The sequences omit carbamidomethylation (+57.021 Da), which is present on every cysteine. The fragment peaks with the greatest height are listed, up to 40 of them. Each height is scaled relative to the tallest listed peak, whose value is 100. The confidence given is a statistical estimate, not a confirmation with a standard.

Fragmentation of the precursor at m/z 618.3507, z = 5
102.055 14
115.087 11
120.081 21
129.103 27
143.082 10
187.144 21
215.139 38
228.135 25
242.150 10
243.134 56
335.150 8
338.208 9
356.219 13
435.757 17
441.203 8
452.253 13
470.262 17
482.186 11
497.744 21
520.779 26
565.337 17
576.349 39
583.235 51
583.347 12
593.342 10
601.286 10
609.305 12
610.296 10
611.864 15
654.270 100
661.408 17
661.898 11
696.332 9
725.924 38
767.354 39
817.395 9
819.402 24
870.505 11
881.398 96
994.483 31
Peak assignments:
576.349	y10²⁺
611.864	y11²⁺ +A
661.408	y12²⁺ +V
725.924	y13²⁺ +E
143.082	b2 +AA
242.150	b3 +V
129.103	y1-H2O
610.296	b6-H2O
115.087	a2
102.055	immonium E
Candidates: {"AAVAWEAGKPLSIETIEVAPPQKGEVRLK": "60%"}
Observed mass: 3086.717 Da
Probably co-isolated: ELINLATM(+15.99)CR [z=2] - b2 243.134, y2 335.150, b3 356.219, b4 470.262, y3 482.186, y4 583.235, b5 583.347, y5 654.270, y6 767.354, y7 881.398, y8 994.483

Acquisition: Sample conditions: material: tempeh; extract: SDS lysate, S-Trap tryptic peptides. Protease: trypsin. Data were collected with HCD fragmentation on Orbitrap Exploris 480.